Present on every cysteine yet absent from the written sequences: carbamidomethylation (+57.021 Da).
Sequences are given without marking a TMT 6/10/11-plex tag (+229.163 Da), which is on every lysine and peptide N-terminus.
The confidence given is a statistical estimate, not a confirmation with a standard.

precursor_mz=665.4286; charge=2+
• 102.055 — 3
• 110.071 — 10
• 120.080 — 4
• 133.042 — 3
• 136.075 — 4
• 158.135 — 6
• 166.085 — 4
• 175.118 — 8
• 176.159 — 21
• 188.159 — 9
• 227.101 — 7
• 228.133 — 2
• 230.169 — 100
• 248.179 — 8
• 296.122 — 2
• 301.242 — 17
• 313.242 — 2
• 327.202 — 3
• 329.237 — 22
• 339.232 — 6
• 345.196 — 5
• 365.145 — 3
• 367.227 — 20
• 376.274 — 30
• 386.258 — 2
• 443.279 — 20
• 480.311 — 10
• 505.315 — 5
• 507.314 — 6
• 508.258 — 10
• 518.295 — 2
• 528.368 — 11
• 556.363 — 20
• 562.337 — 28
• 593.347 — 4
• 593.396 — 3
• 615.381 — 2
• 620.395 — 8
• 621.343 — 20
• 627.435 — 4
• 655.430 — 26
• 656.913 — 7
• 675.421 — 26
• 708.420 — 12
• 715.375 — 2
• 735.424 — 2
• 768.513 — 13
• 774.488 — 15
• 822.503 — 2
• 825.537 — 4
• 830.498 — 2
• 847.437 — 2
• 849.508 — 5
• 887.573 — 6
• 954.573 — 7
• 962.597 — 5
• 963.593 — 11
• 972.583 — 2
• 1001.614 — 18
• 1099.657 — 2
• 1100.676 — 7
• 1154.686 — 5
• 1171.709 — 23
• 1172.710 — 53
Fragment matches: 376.274 y1, 505.315 y2, 562.337 y3, 675.421 y4, 774.488 y5, 887.573 y6, 1001.614 y7, 329.237 b1, 443.279 b2, 556.363 b3, 655.430 b4, 768.513 b5, 825.537 b6, 954.573 b7, 301.242 a1, 528.368 a3, 627.435 a4, 656.913 precursor-NH3++, 327.202 int(NLV), 102.055 Imm-E, 230.169 cleaved tag
ID: VNLVLGEK, probability 99%
Modified residues: only the fixed ones
Chemical formula: C55[13C]8H110N12[15N]2O16
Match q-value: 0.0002
Source protein: Ferroptosis suppressor protein 1 (NEMVEDRAFT_v1g162458, A7RTD8)
Precursor neutral mass: 1328.843 Da

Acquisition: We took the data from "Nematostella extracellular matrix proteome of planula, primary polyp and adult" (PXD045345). The biological source of the sample is Nematostella vectensis. Digestion of the proteins employed trypsin. Measurements were performed with Q Exactive as the instrument.